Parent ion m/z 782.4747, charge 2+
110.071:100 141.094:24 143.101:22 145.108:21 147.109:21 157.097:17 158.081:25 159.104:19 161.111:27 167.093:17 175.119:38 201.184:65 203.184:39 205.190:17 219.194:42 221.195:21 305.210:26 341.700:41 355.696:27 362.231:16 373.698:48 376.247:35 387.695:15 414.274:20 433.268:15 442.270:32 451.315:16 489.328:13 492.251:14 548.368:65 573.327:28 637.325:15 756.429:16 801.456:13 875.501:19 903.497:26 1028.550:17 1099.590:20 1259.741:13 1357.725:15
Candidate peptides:
1) (itraq8)-HGSLGFLPK(itraq8) 99%
Formula: C59[13C]14H118N18[15N]2O17; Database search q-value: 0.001; Source protein: 60S ribosomal protein L3 (PHATR_13361, B5Y405); Order not fixed by the main ion series: G2-L4
Fragment matches: 451.32 -> y1, 548.37 -> y2, 433.27 -> y5++, 442.27 -> b1, 756.43 -> b5, 903.50 -> b6, 414.27 -> a1, 875.50 -> a6, 110.07 -> Imm-H, 305.21 -> tag ion

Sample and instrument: Species sampled: Phaeodactylum tricornutum. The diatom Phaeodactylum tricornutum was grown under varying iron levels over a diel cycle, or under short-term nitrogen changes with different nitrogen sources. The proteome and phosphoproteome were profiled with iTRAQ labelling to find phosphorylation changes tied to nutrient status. Recorded for this sample: material: cells. Digest: trypsin. Mass spectrometer used: LTQ Orbitrap Velos.